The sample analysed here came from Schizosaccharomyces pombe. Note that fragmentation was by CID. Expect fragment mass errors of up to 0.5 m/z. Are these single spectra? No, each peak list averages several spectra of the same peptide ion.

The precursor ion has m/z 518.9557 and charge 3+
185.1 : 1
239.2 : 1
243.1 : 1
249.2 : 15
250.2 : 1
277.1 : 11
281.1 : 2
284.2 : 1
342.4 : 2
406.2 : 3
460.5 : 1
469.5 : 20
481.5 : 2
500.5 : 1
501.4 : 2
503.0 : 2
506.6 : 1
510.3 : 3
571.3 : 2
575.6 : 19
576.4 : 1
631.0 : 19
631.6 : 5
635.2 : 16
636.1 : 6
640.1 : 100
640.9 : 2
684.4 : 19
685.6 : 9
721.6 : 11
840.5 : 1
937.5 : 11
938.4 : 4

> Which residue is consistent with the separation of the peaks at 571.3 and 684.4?
Peak-to-peak difference 113.1; matches leucine or isoleucine (L/I), residue mass 113.1.

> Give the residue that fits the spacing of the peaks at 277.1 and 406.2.
Gap of 129.1 observed, consistent with residue mass 129.0 for glutamate (E).

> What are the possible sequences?
  LYEIVPGVLTEHGK | 99%

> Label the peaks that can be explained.
249.2 [a2], 277.1 [b2], 406.2 [b3], 469.5 [y9++], 571.3 [y5], 575.6 [y11++], 631.0 [y12-H2O++], 640.1 [y12++], 684.4 [y6], 685.6 [y6 isotope], 721.6 [y13++], 840.5 [y8], 937.5 [y9], 938.4 [y9 isotope]

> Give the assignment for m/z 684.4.
The ion at m/z 684.4 is y6, corresponding to the last 6 residues (LTEHGK), charge 1+.